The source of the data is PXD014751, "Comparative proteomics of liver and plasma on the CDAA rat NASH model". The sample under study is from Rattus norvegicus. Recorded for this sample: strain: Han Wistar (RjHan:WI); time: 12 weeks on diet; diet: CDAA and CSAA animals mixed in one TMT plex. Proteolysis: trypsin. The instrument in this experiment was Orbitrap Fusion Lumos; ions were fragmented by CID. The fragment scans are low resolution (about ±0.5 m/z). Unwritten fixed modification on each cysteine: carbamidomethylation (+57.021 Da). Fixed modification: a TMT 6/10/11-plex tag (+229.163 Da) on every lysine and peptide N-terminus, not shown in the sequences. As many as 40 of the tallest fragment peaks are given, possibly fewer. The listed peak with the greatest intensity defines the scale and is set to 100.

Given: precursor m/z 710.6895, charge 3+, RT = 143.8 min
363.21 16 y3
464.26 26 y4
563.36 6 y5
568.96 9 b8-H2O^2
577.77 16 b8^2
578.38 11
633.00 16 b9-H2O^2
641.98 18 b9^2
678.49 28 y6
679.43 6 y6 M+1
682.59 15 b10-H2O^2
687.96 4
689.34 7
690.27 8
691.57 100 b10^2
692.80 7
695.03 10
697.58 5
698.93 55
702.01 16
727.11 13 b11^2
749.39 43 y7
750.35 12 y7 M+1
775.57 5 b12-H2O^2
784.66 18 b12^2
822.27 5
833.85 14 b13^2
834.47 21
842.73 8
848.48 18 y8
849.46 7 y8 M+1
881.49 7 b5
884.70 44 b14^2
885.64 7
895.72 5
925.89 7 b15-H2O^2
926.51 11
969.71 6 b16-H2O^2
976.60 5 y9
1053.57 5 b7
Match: VYM[+15.9949]LEGDTQVADVTTSR
Confidence in the match: 99%
Competing matches: n/a
Mods: oxidation on M3; Formula: C87[13C]4H149N22[15N]O33S; Bonds covered: 9 of 16; From protein: Fatty acid synthase (Fasn, P12785); Residues: 1067-1083; Species: Rattus norvegicus; Measured neutral mass: 2129.047 Da